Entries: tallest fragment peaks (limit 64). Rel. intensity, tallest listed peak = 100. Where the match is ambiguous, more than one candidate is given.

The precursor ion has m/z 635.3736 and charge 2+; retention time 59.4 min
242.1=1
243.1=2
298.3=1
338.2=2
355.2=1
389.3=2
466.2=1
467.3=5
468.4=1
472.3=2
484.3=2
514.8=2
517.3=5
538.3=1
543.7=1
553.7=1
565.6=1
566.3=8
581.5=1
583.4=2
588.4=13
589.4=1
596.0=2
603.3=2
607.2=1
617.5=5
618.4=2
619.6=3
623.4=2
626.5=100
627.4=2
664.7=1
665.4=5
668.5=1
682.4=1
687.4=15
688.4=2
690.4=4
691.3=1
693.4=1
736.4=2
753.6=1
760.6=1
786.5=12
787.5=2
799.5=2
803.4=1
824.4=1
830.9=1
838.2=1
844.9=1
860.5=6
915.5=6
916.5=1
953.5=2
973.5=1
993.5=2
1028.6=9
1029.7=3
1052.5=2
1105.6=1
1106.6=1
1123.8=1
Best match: QILEVVAQELK [very strong]
Mods: none; Elemental formula: C57H100N14O18; Share of listed intensity explained: 71%; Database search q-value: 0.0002; Observed mass: 1268.733 Da
Assigned peaks:
242.1=1 <unknown>
243.1=2 <y2-NH3>
298.3=1 <unknown>
338.2=2 <unknown>
355.2=1 <unknown>
389.3=2 <unknown>
466.2=1 <unknown>
467.3=5 <b4-NH3>
468.4=1 <b4-NH3 M+1>
472.3=2 <unknown>
484.3=2 <unknown>
514.8=2 <unknown>
517.3=5 <y4>
538.3=1 <unknown>
543.7=1 <unknown>
553.7=1 <unknown>
565.6=1 <unknown>
566.3=8 <b5-NH3>
581.5=1 <unknown>
583.4=2 <unknown>
588.4=13 <y5>
589.4=1 <y5 M+1>
596.0=2 <unknown>
603.3=2 <unknown>
607.2=1 <unknown>
617.5=5 <unknown>
618.4=2 <unknown>
619.6=3 <unknown>
623.4=2 <unknown>
626.5=100 <p-H2O²⁺>
627.4=2 <unknown>
664.7=1 <unknown>
665.4=5 <b6-NH3>
668.5=1 <unknown>
682.4=1 <unknown>
687.4=15 <y6>
688.4=2 <y6 M+1>
690.4=4 <unknown>
691.3=1 <unknown>
693.4=1 <unknown>
736.4=2 <unknown>
753.6=1 <unknown>
760.6=1 <unknown>
786.5=12 <y7>
787.5=2 <y7 M+1>
799.5=2 <unknown>
803.4=1 <unknown>
824.4=1 <unknown>
830.9=1 <unknown>
838.2=1 <unknown>
844.9=1 <unknown>
860.5=6 <unknown>
915.5=6 <y8>
916.5=1 <y8 M+1>
953.5=2 <unknown>
973.5=1 <unknown>
993.5=2 <unknown>
1028.6=9 <y9>
1029.7=3 <y9 M+1>
1052.5=2 <unknown>
1105.6=1 <unknown>
1106.6=1 <unknown>
1123.8=1 <unknown>

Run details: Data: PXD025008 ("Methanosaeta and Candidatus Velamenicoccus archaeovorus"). Enzyme used for proteolysis: trypsin. Instrument used: LTQ Orbitrap Velos. Fragmentation used: CID. Fragment masses are of low resolution, good to about 0.5 m/z.